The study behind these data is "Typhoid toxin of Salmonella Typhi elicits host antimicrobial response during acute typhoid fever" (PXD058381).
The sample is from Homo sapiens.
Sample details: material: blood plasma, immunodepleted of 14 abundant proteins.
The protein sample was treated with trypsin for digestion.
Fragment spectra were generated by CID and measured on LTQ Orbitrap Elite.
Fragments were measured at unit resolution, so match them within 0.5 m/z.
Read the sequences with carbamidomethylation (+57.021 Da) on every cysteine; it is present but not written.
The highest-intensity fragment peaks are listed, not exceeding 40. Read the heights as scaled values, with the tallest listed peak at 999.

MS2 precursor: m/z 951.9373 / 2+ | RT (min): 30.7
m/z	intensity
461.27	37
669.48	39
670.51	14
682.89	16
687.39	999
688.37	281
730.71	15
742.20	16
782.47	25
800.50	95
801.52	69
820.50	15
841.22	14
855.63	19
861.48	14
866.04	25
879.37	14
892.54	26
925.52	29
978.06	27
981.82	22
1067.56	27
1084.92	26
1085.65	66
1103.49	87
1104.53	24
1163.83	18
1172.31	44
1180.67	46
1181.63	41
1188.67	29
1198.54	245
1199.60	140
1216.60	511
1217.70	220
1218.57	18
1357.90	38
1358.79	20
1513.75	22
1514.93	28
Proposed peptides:
1. ATEDEGSEQK[+27.9949]IPEATNR - 0.85
Formula: C76H123N23O34
Precursor error: -0.1 ppm
Protein: Antithrombin-III (SERPINC1, P01008)
Fragment ions: 461.27 = y(4), 687.39 = y(6), 800.50 = y(7), 866.04 = y(15)++, 1103.49 = b(10), 1216.60 = b(11), 1513.75 = b(14), 669.48 = y(6)-H2O, 782.47 = y(7)-H2O, 1067.56 = y(9)-NH3, 1085.65 = b(10)-H2O, 1198.54 = b(11)-H2O, 1188.67 = a(11), 670.51 = y(6)-H2O isotope, 688.37 = y(6) isotope, 1104.53 = b(10) isotope, 1217.70 = b(11) isotope